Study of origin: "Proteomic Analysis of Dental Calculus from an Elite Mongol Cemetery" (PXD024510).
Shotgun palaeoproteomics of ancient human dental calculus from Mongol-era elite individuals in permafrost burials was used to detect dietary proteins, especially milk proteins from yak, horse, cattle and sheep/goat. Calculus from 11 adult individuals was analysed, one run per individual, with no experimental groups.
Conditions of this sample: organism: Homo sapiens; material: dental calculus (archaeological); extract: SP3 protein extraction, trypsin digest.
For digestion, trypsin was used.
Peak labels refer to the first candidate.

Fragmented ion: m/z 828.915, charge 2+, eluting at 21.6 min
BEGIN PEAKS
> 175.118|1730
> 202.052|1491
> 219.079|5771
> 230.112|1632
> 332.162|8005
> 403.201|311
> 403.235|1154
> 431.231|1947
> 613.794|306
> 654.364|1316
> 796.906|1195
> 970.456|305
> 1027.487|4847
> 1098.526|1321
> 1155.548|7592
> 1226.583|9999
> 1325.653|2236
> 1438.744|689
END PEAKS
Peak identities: y1 +R 175.118; y6 654.364; y9 +SND 970.456; y10 +G 1027.487; y11 +A 1098.526; y12 +G 1155.548; y13 +A 1226.583; y13^2 613.794; y14 +V 1325.653; y15 +L 1438.744; b2 +AM[Oxidation] 219.079; b3 +L 332.162; b4 +V 431.231; a4 403.235; p-CH4SO^2 796.906
ID: AM[Oxidation]LVAGAGSNDTAHAVR
Estimated confidence: fairly high, 90%
Mods: oxidation on M2; Chemical formula: C67H113N23O24S; Monoisotopic mass: 1655.8050 Da; Bonds covered: 9 of 16; Order not shown by the fragments: A1-M2, S9-D11, T12-V16